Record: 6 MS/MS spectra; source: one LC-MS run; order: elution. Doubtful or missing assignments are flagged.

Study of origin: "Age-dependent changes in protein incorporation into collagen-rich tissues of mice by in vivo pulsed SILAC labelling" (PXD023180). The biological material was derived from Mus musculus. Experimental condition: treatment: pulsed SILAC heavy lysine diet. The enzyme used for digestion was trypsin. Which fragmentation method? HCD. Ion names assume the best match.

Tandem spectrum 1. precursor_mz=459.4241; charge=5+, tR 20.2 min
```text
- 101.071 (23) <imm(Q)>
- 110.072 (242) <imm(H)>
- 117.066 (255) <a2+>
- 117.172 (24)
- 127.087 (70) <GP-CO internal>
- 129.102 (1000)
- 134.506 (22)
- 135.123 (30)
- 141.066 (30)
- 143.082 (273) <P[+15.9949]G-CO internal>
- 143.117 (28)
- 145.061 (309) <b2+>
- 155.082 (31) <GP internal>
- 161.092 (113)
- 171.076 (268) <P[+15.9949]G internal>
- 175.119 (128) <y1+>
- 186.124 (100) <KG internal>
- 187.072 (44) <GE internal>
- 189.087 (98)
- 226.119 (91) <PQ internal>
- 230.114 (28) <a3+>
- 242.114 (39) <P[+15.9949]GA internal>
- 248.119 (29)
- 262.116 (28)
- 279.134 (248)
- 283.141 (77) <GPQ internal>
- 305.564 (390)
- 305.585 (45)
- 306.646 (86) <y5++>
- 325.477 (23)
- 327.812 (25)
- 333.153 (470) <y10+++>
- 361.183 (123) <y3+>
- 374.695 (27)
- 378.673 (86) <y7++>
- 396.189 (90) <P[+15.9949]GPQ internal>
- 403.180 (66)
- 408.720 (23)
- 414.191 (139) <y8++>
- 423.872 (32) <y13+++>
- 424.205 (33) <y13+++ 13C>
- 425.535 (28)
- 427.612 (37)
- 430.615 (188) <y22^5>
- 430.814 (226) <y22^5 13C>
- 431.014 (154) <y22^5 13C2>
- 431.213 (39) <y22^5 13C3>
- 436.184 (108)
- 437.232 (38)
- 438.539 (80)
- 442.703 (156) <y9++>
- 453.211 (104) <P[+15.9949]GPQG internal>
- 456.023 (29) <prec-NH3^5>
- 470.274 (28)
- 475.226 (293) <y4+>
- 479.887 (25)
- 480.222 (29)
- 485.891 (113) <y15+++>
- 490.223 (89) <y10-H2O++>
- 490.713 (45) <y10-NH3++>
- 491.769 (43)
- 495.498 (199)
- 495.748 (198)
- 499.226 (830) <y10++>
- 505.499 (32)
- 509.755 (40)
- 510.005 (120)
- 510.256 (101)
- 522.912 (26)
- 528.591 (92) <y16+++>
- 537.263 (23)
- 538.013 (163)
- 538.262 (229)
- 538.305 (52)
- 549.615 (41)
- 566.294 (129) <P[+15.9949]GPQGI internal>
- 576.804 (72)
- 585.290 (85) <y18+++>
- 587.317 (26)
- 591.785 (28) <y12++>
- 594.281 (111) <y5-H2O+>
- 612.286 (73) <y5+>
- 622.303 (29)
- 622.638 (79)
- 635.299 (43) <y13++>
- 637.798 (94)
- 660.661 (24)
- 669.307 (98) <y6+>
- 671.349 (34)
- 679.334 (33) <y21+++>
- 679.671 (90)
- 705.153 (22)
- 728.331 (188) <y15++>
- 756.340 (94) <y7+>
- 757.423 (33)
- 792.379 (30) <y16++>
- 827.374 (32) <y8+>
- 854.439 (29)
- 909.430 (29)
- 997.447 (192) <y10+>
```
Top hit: GSP[+15.9949]GPQGIKGESGKP[+15.9949]GASGHNGER
ID confidence: tentative, 60%
Alternative assignments: GSPGP[+15.9949]QGIKGESGKP[+15.9949]GASGHNGER, speculative, 10%; something else, speculative, 30%
Too few site-determining ions to place the modification firmly.
Precursor neutral mass: 2292.084 Da

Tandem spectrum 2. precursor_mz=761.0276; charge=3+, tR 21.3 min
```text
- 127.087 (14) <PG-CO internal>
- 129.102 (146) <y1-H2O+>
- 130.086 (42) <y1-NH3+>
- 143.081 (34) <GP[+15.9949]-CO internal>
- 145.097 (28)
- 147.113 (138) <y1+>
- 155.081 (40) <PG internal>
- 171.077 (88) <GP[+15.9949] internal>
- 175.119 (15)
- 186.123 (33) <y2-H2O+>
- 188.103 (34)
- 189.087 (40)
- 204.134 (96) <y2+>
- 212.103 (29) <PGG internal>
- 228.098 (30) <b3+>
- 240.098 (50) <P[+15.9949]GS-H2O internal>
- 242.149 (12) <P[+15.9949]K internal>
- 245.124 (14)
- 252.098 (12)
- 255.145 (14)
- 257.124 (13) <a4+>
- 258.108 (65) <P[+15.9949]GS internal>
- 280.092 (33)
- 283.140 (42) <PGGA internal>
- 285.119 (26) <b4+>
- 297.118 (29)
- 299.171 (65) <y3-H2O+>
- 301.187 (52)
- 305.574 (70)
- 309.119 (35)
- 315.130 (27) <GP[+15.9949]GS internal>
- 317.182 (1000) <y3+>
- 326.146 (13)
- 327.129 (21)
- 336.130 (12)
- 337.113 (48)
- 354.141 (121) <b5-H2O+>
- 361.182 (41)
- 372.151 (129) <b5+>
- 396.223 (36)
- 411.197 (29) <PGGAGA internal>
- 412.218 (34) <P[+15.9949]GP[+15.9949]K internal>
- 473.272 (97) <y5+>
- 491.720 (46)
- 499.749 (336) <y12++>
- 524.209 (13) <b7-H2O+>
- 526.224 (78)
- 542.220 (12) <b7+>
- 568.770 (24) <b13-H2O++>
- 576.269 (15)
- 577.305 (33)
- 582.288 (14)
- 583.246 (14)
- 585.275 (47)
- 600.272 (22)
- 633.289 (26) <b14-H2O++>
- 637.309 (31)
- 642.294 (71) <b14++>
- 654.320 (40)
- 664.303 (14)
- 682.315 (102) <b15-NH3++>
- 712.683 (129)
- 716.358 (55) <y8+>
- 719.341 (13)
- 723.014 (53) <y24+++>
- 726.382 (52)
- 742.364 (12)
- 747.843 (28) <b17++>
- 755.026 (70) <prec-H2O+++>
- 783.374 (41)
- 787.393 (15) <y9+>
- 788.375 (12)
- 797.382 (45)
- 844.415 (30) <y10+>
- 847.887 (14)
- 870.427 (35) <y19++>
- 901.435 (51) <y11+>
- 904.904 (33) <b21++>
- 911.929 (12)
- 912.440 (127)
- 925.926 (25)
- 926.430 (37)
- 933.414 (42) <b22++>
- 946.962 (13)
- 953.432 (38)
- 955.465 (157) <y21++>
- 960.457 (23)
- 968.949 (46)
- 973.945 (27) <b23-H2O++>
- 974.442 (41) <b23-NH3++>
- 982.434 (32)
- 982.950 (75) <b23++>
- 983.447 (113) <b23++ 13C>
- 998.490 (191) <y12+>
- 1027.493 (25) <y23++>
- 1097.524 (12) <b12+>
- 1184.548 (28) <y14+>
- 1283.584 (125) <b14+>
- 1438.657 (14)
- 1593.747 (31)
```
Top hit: GGP[+15.9949]GSP[+15.9949]GP[+15.9949]KGEKGEPGGAGADGVP[+15.9949]GK
ID confidence: fair, 70%
Alternative assignments: something else, speculative, 30%
Precursor neutral mass: 2280.061 Da

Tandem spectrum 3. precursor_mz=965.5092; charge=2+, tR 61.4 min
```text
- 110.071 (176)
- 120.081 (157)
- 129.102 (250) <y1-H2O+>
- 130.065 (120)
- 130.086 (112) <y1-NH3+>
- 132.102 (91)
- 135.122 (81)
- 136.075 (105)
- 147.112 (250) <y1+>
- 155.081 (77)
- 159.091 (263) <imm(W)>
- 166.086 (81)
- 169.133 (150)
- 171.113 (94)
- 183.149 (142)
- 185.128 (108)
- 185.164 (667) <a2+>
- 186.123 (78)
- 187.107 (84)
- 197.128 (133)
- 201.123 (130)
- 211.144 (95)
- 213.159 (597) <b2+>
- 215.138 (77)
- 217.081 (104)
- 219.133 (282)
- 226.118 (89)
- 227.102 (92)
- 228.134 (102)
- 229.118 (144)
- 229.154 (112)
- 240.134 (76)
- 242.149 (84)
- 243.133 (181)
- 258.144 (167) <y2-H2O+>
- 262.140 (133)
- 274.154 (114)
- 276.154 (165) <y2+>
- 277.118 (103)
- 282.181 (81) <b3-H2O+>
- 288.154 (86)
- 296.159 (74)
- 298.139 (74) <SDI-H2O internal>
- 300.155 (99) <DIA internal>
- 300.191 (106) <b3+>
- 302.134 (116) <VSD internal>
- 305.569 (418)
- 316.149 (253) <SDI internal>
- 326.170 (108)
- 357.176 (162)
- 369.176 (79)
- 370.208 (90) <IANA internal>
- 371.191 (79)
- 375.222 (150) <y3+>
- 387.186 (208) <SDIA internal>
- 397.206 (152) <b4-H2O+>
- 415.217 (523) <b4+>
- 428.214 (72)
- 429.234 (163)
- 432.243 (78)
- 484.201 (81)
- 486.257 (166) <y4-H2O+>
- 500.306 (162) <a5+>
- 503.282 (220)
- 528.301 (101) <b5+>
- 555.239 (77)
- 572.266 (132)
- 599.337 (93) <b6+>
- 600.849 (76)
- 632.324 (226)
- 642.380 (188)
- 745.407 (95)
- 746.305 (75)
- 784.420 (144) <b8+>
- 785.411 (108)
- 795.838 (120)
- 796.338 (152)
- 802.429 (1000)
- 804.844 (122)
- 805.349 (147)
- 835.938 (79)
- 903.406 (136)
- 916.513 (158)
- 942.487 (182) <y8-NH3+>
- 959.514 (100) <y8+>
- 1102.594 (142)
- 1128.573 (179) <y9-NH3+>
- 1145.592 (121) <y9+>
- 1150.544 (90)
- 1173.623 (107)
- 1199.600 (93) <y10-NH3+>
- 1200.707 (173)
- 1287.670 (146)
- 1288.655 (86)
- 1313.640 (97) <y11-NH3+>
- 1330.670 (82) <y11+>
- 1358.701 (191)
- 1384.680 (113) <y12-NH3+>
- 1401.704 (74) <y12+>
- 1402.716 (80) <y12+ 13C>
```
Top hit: LVSDIANAWRGLEQ[+0.9840]VEK at M+1
ID confidence: good, 90%
Precursor neutral mass: 1929.004 Da (M+1 peak)
Order not fixed by the main ion series: L1-V2, N7-A8, R10-Q14

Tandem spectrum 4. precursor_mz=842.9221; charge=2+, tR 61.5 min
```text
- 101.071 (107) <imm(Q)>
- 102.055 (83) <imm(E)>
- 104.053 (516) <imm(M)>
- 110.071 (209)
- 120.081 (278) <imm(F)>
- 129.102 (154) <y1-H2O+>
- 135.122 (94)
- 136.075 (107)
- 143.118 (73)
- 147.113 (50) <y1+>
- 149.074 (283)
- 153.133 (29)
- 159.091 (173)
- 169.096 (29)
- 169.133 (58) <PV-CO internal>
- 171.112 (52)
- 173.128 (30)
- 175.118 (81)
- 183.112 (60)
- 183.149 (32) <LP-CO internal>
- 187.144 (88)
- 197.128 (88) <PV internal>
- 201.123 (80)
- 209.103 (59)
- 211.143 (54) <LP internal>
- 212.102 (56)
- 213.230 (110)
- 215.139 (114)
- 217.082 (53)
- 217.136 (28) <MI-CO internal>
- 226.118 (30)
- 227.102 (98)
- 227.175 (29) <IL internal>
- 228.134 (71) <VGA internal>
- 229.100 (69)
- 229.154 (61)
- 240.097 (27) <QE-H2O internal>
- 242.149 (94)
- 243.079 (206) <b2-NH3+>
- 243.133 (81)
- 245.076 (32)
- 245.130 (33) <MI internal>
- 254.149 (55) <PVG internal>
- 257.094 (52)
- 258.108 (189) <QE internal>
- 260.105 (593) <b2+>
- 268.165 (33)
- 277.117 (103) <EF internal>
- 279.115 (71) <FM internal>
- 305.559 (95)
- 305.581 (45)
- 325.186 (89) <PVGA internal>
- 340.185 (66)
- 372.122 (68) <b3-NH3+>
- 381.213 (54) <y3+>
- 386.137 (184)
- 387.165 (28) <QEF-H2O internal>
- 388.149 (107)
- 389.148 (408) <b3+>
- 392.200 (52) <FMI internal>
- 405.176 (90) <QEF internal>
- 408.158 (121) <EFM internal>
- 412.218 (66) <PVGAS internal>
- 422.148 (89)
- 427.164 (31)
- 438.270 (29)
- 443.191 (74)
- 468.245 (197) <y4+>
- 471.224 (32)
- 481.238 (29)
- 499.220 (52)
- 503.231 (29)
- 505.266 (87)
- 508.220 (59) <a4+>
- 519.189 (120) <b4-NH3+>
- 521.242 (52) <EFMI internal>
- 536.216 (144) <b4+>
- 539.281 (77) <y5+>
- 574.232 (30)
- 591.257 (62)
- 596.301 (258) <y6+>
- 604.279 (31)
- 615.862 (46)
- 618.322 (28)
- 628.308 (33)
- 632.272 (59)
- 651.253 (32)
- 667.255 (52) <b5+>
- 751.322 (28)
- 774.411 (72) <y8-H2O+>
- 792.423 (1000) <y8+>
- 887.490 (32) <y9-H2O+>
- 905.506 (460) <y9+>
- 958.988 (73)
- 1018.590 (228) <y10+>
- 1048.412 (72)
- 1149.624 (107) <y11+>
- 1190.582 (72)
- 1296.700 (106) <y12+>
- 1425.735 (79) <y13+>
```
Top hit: MQEFMILPVGASSFK
ID confidence: firm, 99%
Precursor neutral mass: 1683.830 Da
Termini: one end was not made by the enzyme
Order not fixed by the main ion series: M1-Q2, P8-V9, S13-F14

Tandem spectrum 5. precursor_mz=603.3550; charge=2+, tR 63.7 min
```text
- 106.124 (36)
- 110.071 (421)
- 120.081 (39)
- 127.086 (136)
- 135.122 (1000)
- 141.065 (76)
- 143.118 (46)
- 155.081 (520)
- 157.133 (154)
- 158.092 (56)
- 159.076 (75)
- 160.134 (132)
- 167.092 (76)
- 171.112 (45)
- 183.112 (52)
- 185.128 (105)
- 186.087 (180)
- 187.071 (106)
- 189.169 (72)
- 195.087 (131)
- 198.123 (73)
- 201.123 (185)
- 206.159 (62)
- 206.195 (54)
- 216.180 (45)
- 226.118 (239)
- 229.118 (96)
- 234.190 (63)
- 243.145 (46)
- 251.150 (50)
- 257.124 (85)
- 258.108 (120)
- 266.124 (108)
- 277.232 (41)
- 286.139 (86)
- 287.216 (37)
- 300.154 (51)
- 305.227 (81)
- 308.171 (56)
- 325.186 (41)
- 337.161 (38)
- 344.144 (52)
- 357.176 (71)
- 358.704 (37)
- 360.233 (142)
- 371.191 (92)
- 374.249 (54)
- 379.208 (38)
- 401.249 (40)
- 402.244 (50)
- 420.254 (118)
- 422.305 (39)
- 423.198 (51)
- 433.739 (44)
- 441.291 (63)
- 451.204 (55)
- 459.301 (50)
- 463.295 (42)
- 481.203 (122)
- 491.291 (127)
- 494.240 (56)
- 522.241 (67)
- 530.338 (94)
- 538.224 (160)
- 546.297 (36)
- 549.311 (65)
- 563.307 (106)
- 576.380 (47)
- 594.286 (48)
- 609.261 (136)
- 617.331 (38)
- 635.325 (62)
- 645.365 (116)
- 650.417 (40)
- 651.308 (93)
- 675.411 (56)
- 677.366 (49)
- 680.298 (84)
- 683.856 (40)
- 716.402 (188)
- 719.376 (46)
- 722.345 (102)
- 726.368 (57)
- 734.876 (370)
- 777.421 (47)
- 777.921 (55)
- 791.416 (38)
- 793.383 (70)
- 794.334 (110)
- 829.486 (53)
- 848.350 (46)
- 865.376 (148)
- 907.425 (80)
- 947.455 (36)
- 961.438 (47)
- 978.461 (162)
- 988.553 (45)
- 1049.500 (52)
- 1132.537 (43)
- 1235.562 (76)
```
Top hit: unidentified
Precursor neutral mass: 1204.695 Da

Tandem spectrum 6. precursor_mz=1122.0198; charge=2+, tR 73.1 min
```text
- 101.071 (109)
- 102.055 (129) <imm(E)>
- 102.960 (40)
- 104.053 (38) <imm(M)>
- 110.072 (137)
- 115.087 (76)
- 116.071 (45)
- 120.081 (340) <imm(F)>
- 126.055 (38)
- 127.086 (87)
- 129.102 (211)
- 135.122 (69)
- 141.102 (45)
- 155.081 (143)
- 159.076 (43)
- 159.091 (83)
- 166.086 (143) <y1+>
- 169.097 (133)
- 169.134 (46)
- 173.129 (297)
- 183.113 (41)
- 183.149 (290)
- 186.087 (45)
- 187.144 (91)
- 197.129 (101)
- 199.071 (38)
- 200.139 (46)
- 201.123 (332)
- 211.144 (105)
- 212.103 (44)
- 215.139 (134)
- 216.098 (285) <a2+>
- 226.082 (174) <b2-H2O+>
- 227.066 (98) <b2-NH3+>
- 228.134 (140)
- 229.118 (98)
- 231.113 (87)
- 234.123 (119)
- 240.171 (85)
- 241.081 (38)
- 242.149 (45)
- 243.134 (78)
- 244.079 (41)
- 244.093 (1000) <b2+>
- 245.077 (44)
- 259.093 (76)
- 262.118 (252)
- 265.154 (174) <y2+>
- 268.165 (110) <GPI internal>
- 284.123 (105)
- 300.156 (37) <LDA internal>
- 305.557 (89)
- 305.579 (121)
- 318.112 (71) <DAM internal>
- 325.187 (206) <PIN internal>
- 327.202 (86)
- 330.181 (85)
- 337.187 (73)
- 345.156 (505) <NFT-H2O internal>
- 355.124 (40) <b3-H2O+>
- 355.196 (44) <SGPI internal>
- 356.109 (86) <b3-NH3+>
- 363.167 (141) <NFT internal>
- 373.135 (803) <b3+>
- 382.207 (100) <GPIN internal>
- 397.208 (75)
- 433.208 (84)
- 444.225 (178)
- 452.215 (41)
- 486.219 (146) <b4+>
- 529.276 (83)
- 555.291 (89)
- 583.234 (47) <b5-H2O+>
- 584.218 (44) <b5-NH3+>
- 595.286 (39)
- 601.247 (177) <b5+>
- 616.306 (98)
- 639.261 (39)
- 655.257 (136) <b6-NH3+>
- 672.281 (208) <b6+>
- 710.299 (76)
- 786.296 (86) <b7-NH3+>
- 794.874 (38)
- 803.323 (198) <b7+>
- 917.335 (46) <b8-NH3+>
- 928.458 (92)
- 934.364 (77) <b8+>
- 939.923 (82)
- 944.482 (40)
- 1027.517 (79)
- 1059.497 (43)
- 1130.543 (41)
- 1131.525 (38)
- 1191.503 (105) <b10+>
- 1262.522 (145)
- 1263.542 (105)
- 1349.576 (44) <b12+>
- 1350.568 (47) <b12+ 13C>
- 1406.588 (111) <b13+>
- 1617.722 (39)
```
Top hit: NEELDAMMKEASGPINFTVF
ID confidence: firm, 99%
Precursor neutral mass: 2242.025 Da
Termini: one end was not made by the enzyme
Order not fixed by the main ion series: N1-E2, K9-E10, A11-S12, P14-T18